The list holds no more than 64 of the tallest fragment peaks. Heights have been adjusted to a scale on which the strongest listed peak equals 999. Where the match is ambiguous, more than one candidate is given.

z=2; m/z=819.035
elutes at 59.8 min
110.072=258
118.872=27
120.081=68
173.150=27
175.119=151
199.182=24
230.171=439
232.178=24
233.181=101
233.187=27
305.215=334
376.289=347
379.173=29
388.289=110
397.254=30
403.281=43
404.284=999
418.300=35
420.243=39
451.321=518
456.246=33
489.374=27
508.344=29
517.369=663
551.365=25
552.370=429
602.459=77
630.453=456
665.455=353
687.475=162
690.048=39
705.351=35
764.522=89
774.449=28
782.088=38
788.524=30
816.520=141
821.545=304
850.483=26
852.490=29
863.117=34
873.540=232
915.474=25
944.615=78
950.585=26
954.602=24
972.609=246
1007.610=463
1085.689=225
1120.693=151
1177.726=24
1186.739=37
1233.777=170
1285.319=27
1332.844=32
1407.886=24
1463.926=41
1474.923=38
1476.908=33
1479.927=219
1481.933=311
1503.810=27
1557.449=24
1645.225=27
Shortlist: {"[TMTpro]-VLIGEGVLTK[TMTpro]": 0.50, "[TMTpro]-VLLGEGVLTK[TMTpro]": 0.50}
Precursor neutral mass: 1636.055 Da
Labelled peaks (first sequence): {"451.321": "y1+", "552.370": "y2+", "665.455": "y3+", "764.522": "y4+", "821.545": "y5+", "950.585": "y6+", "1007.610": "y7+", "1120.693": "y8+", "1233.777": "y9+", "404.284": "b1+", "517.369": "b2+", "630.453": "b3+", "687.475": "b4+", "816.520": "b5+", "873.540": "b6+", "972.609": "b7+", "1085.689": "b8+", "1186.739": "b9+", "954.602": "b7-H2O+", "376.289": "a1+", "489.374": "a2+", "602.459": "a3+", "788.524": "a5+", "944.615": "a7+", "305.215": "intact tag"}

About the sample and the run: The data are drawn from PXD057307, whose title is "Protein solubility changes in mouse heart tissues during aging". The sample under study is from Mus musculus. Tissue fractions run on short SDS gels, in-gel trypsin digestion, 18-plex TMT labeling, pooled, basic pH reverse phase fractionation, nano C18 90 min gradient, Q Exactive HF data-dependent acquisition with HCD. Enzyme: trypsin. Note that the data were acquired on Q Exactive HF with HCD fragmentation.